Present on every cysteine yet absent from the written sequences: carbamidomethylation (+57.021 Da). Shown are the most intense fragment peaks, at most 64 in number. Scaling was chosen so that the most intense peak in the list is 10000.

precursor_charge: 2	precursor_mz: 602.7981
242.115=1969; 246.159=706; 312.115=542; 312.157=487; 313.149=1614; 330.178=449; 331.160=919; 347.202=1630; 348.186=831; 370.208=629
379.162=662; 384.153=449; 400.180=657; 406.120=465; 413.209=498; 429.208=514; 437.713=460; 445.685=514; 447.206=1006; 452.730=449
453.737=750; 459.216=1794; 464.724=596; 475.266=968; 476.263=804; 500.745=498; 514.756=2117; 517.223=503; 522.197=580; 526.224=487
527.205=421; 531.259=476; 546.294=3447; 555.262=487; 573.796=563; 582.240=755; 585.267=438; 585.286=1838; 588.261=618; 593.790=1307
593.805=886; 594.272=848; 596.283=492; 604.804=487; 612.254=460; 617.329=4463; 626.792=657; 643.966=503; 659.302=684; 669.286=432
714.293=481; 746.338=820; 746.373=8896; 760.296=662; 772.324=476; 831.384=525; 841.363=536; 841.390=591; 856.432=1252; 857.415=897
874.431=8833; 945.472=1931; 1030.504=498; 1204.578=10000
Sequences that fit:
* ASTAQEAAQTAR: 0.99
Mods: none; Calculated monoisotopic mass: 1203.5844 Da; Explained intensity: 58%; Bonds covered: 8 of 11; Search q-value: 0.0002; Protein: Succinate--CoA ligase [ADP-forming] subunit beta (sucC, B2UMH5); Residues: 25-36; Taxon: Akkermansia muciniphila; Stretches of unproven order: A1-T3, A11-R12
Peak assignments:
m/z 746.373: y7
m/z 874.431: y8
m/z 617.329: y6
m/z 546.294: y5
m/z 514.756: y10-H2O++
m/z 242.115: b3-H2O
m/z 945.472: y9
m/z 459.216: b5
m/z 347.202: y3
m/z 313.149: b4-H2O
m/z 593.790: p-H2O++
m/z 856.432: y8-H2O
m/z 475.266: y4
m/z 331.160: b4
m/z 857.415: y8-NH3
m/z 246.159: y2
m/z 659.302: b7
m/z 400.180: AQEA internal
m/z 588.261: b6
m/z 464.724: y9-NH3++
m/z 841.363: b9-NH3
m/z 429.208: y8-NH3++
m/z 330.178: y3-NH3

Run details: Sample organism: Akkermansia muciniphila ATCC BAA-835. Experimental condition: strain: ATCC BAA-835; treatment: monoculture; medium: BHI base medium; material: cell pellet; time: 24 h. Proteins were digested with trypsin. Recorded on timsTOF Pro.